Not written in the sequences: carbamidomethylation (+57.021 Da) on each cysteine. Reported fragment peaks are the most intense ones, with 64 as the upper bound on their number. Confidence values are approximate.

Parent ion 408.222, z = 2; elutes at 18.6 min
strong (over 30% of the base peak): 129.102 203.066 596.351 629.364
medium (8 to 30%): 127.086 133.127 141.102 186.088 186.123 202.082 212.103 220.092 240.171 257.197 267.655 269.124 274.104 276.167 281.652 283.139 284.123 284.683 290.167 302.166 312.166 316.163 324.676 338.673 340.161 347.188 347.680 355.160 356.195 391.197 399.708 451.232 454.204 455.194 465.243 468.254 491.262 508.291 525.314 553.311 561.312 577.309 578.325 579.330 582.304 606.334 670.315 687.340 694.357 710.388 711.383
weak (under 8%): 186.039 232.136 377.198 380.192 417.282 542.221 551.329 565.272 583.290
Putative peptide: KKGPNANS
Conf.: 98%
Calculated monoisotopic mass: 814.4297 Da | Matched intensity: 37% | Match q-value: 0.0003 | Source protein: Ubiquitin-like FUBI-ribosomal protein eS30 fusion protein (FAU, P62861) | Protein positions: 126-133 | Measured neutral mass: 814.429 Da | Residues whose order the peaks leave open: G3-N5
Interpreted peaks:
202.082 y_2-H2O
203.066 y_2-NH3
220.092 y_2
240.171 b_2-NH3
257.197 b_2
269.124 int. GPN
274.104 y_3-NH3
283.139 int. PNA
290.167 b_6-NH3^2+
340.161 int. GPNA
347.188 b_7-NH3^2+
399.708 parent-NH3^2+
508.291 b_5-NH3
525.314 b_5
542.221 y_6-NH3
579.330 b_6-NH3
596.351 b_6
670.315 y_7-NH3
687.340 y_7
710.388 b_7

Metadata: The biological source of the sample is Homo sapiens. Triplex SILAC HEK293T, PP7-tagged RNA baits captured with PCP-3xFLAG on M2 FLAG beads; on-bead DTT reduction and trypsin digestion; 50 cm PepMap C18 nano-LC, 180 min gradient; Orbitrap Fusion. Sample conditions: strain: HEK293T; material: cells; extract: FLAG pull-down of PP7-tagged RNA. Protease: trypsin. Setup: Orbitrap Fusion, HCD.